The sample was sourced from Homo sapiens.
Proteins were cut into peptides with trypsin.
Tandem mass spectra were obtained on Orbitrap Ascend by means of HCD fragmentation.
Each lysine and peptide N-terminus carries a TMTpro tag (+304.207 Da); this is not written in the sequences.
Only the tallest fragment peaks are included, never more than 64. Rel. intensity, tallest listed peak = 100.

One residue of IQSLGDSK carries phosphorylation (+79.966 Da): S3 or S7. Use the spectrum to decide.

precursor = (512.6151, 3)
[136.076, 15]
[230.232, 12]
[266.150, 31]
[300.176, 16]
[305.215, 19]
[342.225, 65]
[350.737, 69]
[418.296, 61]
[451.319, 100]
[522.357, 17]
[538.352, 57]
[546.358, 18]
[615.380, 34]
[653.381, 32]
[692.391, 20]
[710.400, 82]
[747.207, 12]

The answer is S3, corresponding to IQS[Phospho]LGDSK. Looking at y2 at 538.352, y3 at 653.381 and y4 at 710.400, the match is with S3, not with S7.

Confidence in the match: 0.99
Fragment annotation:
ion	m/z
y1	451.319
y2	538.352
y3	653.381
y4	710.400
b1	418.296
b2	546.358
y4-H2O	692.391
b3-H3PO4	615.380
cleaved tag	305.215